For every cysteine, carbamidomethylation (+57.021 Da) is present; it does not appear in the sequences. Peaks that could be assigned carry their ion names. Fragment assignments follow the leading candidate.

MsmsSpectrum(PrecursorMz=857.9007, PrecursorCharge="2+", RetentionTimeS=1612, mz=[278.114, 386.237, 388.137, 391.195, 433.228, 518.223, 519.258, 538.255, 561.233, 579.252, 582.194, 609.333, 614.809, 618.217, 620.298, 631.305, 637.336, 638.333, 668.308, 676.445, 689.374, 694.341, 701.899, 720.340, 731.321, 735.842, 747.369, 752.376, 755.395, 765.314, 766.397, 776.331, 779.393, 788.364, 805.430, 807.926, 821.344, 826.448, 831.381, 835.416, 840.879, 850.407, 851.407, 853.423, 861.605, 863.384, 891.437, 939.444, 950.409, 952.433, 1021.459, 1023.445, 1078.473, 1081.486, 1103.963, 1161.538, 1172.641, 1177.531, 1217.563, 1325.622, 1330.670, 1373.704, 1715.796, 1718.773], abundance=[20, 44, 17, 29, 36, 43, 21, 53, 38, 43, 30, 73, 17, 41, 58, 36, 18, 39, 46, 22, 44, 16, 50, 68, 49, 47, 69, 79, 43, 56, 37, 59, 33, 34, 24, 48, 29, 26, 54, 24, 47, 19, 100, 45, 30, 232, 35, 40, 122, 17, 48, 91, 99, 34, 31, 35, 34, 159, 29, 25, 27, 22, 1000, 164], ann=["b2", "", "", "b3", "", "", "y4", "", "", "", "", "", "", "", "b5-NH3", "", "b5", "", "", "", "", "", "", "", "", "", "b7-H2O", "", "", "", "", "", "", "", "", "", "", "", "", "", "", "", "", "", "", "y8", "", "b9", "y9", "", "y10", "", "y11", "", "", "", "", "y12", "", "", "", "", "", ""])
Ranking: {"YNLFVGASSGAETENR": "99%"}
Chemical formula: C73H111N21O27 | Error: -5.2 ppm | Measured neutral mass: 1713.787 Da

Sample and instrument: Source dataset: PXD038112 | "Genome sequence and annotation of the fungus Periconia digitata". organism=Periconia digitata. Sample details: strain: Y3 (CNCM I-4278); material: mycelium. The protease here was trypsin. Spectra from timsTOF Pro.